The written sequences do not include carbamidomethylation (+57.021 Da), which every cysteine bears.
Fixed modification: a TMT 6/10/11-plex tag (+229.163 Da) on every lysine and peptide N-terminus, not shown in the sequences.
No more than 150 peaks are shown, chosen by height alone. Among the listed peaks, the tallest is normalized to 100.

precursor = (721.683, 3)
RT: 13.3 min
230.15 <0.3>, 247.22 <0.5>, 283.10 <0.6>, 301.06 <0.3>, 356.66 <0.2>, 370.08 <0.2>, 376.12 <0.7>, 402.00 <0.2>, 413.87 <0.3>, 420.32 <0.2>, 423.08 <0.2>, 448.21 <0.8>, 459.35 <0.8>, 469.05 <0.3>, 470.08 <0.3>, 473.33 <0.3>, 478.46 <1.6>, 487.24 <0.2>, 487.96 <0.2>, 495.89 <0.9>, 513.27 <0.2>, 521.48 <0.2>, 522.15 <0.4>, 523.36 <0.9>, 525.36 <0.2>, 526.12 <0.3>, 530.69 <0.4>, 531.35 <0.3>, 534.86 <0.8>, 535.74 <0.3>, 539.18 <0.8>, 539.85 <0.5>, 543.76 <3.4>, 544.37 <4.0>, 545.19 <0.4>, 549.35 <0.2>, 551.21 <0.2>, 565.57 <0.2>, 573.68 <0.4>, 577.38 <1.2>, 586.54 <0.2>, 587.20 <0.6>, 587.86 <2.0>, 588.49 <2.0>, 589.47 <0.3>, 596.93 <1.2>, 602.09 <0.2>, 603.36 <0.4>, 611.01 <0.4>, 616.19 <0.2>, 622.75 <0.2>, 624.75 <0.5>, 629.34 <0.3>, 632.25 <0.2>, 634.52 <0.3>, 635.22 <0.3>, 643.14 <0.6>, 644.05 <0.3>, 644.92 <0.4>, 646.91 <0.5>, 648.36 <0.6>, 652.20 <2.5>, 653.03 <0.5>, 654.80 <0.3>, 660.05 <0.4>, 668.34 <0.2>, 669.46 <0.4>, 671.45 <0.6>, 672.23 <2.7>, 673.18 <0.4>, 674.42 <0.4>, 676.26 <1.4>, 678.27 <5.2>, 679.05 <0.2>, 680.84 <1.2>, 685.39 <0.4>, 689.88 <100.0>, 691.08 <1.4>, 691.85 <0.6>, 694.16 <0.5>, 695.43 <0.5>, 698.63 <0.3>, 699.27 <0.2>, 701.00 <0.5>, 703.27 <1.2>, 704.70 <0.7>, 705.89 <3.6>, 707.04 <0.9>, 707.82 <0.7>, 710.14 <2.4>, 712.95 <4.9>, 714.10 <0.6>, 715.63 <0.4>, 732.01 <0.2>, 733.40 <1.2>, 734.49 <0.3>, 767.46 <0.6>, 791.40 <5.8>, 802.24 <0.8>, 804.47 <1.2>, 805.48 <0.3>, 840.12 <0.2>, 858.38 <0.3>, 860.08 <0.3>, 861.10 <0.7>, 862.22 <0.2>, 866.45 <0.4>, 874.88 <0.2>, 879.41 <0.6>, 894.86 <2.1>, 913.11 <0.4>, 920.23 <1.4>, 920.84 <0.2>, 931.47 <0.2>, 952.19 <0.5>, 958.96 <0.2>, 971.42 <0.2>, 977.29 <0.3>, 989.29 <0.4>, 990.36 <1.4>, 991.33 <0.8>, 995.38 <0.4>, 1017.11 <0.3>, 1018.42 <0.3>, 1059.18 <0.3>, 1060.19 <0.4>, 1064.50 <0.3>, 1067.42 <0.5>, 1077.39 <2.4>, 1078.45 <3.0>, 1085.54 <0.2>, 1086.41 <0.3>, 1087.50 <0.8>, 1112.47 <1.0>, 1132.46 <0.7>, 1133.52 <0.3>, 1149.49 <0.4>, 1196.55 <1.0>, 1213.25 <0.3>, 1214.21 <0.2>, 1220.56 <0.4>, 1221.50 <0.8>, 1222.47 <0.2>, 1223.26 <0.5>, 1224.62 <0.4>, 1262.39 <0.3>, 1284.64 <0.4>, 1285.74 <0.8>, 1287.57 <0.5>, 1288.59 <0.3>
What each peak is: 543.76 (y8 2+); 652.20 (y10 2+ +ES); 1077.39 (b7)
Hits: {"EEDEEESPGQAKDEL": "90%"}
PTMs: only the fixed ones
Chemical formula: C84[13C]8H145N19[15N]2O38
Backbone bonds with an ion: 2 of 14
Precursor neutral mass: 2162.027 Da

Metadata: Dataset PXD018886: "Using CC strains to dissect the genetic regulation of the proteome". Organism(s): Mus musculus. The sample: material: liver; strain: Collaborative Cross inbred strains (mixed); mixed: 10 Collaborative Cross mice of both sexes plus pooled reference channel. Digestion was done with trypsin. Spectra were recorded on Orbitrap Fusion Lumos using CID fragmentation. Expect fragment mass errors of up to 0.5 m/z.